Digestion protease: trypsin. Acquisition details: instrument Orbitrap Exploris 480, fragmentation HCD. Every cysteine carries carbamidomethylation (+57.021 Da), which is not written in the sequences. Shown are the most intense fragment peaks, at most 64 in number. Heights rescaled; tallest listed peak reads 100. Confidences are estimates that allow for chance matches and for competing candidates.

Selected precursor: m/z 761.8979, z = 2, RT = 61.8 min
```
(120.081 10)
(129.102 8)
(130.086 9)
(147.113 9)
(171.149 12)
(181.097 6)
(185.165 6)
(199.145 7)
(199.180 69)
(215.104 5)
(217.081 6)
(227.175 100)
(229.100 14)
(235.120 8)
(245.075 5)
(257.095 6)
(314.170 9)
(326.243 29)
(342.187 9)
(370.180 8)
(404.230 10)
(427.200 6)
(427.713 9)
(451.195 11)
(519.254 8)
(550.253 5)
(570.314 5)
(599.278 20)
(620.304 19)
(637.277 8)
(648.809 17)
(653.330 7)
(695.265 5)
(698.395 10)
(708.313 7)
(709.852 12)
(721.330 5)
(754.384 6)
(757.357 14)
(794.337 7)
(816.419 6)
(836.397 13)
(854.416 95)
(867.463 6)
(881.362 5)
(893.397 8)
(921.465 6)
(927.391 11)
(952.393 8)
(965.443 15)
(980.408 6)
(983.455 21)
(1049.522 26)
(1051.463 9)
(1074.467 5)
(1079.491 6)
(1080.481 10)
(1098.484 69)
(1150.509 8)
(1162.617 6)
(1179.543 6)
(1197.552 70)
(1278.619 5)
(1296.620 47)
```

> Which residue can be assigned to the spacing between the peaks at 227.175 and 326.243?
The gap equals 99.068 and corresponds to valine (V), which has a residue mass of 99.068.

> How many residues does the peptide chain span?
Its length is 13 residues.

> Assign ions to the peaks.
y1 +K at 147.11, y3 +WA at 404.23, y4 +D at 519.25, y5 +T at 620.30, y6 +H at 757.36, y7 +P at 854.42, y7^2 at 427.71, y8 +E at 983.46, y9 +D at 1098.48, y10 +V at 1197.55, y10^2 at 599.28, y11 +V at 1296.62, y11^2 at 648.81, b2 +LL at 227.18, b3 +V at 326.24, b11^2 at 653.33, y1-H2O at 129.10, y1-NH3 at 130.09, y6-H2O^2 at 370.18, y7-H2O at 836.40, y8-H2O at 965.44, y9-H2O at 1080.48, y10-H2O at 1179.54, y11-H2O at 1278.62, a2 at 199.18, VV-CO internal at 171.15, VV internal at 199.15, VD internal at 215.10, TD internal at 217.08, PH internal at 235.12, DE internal at 245.08, VVD internal at 314.17, PHTD internal at 451.20, PHTDWA internal at 708.31

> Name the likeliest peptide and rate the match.
LLVVDEPHTDWAK
Estimated probability: 99%
Could also be: none

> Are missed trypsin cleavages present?
No.

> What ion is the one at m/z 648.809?
That's y11^2 at m/z 648.809, in other words the last 11 residues (VVDEPHTDWAK), charge 2+.

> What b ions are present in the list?
b2, b3 and b11.